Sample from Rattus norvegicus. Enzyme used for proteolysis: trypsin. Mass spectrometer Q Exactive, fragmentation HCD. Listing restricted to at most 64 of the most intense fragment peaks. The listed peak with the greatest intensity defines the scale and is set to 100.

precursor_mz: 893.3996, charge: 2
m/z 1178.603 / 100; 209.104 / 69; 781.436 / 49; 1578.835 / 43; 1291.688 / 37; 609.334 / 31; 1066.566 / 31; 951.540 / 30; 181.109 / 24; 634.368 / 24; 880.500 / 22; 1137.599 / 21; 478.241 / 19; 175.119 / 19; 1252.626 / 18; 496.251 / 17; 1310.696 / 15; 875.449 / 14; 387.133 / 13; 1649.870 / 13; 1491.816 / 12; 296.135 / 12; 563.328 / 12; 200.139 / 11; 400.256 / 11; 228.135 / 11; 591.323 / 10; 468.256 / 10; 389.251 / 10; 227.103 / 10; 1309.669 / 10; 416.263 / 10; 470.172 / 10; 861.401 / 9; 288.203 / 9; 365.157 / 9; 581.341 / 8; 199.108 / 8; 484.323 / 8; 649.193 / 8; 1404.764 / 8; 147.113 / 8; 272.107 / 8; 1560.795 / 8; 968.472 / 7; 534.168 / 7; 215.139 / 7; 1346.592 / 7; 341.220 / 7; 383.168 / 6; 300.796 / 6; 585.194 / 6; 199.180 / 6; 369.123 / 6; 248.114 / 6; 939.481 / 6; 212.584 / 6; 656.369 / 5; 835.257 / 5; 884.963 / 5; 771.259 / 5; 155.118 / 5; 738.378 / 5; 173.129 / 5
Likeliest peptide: C[Pyro-carbamidomethyl]KDM[Oxidation]DADAVFAFQLR, 0.75; else something else, 0.25
Annotated peaks:
175.119 → y1
272.107 → b2
288.203 → y2
369.123 → b3-H2O
387.133 → b3
416.263 → y3
470.172 → b4-CH4SO
534.168 → b4
563.328 → y4
585.194 → b5-CH4SO
634.368 → y5
649.193 → b5
771.259 → b7-CH4SO
781.436 → y6
835.257 → b7
861.401 → precursor-CH4SO^2+
880.500 → y7
951.540 → y8
1066.566 → y9
1137.599 → y10
1252.626 → y11